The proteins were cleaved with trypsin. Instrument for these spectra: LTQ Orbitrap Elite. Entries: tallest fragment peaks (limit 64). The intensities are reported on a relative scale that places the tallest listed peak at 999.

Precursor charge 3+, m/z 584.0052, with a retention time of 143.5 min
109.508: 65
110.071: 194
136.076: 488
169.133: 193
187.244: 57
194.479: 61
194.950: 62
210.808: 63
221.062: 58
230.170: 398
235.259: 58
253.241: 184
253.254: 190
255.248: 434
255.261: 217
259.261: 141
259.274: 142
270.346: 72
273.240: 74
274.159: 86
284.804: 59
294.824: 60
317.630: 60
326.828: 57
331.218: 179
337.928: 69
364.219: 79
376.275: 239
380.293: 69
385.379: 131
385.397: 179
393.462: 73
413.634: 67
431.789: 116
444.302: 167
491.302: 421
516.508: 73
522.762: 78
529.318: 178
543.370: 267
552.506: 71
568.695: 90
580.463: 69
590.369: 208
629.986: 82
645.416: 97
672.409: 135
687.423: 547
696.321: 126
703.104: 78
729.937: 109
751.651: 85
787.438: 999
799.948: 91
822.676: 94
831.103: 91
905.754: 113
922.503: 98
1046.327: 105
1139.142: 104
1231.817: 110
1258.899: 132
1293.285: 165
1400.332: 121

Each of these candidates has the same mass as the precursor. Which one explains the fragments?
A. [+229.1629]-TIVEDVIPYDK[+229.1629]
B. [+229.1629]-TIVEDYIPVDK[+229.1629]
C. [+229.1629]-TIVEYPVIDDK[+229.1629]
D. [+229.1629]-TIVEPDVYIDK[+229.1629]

Selected: B, [+229.1629]-TIVEDYIPVDK[+229.1629].

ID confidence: very strong, 99%
Identified fragments: 136.076 is imm. Y | 230.170 is tag ion | 331.218 is b1 | 376.275 is y1 | 444.302 is b2 | 491.302 is y2 | 543.370 is b3 | 590.369 is y3 | 672.409 is b4 | 687.423 is y4 | 787.438 is b5